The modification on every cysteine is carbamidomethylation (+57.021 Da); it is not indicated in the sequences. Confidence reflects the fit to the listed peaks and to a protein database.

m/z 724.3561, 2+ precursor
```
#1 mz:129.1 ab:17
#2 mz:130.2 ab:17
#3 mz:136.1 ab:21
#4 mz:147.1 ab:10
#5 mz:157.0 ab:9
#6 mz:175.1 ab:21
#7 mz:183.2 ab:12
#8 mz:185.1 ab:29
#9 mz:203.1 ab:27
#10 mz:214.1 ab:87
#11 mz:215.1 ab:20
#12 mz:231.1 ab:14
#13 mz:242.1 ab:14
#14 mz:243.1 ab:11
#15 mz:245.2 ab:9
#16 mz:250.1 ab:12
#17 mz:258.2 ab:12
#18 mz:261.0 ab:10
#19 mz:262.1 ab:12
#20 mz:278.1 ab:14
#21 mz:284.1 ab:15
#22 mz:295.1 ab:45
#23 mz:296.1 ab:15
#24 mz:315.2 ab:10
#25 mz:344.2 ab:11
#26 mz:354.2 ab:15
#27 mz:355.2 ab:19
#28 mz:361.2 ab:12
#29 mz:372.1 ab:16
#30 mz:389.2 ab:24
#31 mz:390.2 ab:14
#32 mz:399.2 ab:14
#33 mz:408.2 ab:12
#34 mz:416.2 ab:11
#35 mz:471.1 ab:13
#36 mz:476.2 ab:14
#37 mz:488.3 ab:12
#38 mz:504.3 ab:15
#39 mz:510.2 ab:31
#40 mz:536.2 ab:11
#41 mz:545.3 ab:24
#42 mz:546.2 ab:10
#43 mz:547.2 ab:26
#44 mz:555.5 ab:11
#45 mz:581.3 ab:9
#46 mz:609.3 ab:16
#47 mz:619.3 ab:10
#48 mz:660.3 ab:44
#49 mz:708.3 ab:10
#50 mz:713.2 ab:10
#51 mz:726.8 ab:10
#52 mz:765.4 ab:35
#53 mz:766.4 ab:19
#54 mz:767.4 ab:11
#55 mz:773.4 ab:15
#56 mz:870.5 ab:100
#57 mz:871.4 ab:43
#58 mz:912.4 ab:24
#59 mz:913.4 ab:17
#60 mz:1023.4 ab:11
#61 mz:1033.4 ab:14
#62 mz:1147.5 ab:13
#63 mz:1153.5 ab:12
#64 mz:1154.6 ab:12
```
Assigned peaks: 147.1 is y1 +K, 389.2 is y3 +NQ, 488.3 is y4 +V, 545.3 is y5 +G, 708.3 is y6 +Y, 765.4 is y7 +G, 912.4 is y8 +F, 1153.5 is y10 +IQ, 295.1 is b2 +FM[+15.9949], 408.2 is b3 +I, 536.2 is b4 +Q, 129.1 is y1-18, 372.1 is y3-17, 136.1 is Y immonium, 546.2 is y5 isotope, 766.4 is y7 isotope, 913.4 is y8 isotope
Best hit: FM[+15.9949]IQFGYGVNQK
Probability: 99%
Molecular formula: C67H98N16O18S
Theoretical neutral mass: 1446.6966 Da
Precursor mass error: +0.7 ppm
Source protein: Cyanophycin synthetase (Tery_1965, Q113V7)
Precursor neutral mass: 1446.698 Da
Order not shown by the fragments: F1-M2, N10-Q11

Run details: Sampled organism(s): Trichodesmium erythraeum IMS101. Sample conditions: strain: IMS101. The protease here was trypsin. MS/MS acquired on Orbitrap Fusion. Fragment tolerance: 0.5 m/z.